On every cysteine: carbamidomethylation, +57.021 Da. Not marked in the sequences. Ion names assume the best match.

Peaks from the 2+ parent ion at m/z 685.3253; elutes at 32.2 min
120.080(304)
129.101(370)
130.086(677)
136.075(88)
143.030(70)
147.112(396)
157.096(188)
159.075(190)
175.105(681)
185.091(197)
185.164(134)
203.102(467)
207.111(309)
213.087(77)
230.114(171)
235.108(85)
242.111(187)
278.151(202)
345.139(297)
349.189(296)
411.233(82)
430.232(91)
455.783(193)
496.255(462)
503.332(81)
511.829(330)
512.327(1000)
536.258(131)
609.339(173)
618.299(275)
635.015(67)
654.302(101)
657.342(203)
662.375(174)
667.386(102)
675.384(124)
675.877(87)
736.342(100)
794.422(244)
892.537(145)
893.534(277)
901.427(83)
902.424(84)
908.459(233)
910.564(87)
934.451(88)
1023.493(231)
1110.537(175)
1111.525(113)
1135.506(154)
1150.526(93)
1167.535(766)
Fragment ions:
mz,ion
147.112,y1+
278.151,y2+
349.189,y3+
496.255,y4+
609.339,y5+
794.422,y7+
908.459,y8+
1023.493,y9+
1167.535,y11+
203.102,b2+
129.101,y1-H2O+
130.086,y1-NH3+
185.091,b2-H2O+
242.111,b3-H2O+
175.105,a2+
159.075,internal TG
120.080,Imm-F
Top hit: TTGSDNGQIFAMK, probability 99%
Explained intensity: 51% | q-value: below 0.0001 | Taxon: Caenorhabditis elegans | Observed mass: 1368.636 Da | Residues the ladder does not order: G3-S4, G7-Q8

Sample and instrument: Taxon: Caenorhabditis elegans. Digestion: trypsin. Instrument: Orbitrap Exploris 480 (fragmentation by HCD).